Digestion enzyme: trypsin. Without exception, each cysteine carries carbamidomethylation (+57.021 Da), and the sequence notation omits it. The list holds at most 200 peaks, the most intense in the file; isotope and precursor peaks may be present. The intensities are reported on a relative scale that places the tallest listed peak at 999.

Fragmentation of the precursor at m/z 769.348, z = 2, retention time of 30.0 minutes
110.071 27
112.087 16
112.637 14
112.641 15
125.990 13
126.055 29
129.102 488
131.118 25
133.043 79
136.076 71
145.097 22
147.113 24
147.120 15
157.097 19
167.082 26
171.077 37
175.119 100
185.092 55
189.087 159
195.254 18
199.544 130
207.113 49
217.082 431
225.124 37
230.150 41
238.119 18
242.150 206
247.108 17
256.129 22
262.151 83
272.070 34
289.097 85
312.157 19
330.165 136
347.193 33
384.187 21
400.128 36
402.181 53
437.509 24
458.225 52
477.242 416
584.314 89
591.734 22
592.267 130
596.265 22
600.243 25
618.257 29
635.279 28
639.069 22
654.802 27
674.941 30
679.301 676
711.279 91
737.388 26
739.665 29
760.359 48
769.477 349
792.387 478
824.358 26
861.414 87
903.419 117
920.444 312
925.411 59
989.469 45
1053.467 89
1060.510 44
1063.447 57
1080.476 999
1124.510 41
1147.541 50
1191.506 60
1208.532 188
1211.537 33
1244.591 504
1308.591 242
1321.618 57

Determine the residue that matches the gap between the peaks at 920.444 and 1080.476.
It works out to 160.032, which fits cysteine (C) with carbamidomethylation (residue mass 160.031).

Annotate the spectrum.
- y1 +R, 175.119
- y2 +S, 262.151
- y4 +SQ, 477.242
- y5 +D, 592.267
- y6 +S, 679.301
- y7 +I, 792.387
- y8 +Q, 920.444
- y9 +C, 1080.476
- y10 +Q, 1208.532
- y11 +L, 1321.618
- b2 +SE, 217.082
- b3 +L, 330.165
- b4 +Q, 458.225
- b5 +C, 618.257
- y8-NH3, 903.419
- y9-NH3, 1063.447
- y10-NH3, 1191.506
- b3-H2O, 312.157
- b5-H2O, 600.243
- a2, 189.087
- internal LQ, 242.150
- internal QC, 289.097
- internal LQC, 402.181
- Imm-R-NH3, 112.087
- Imm-C(cam), 133.043

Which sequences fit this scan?
SELQCQISDSQSR - 0.99

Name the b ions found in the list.
b2, b3, b4 and b5.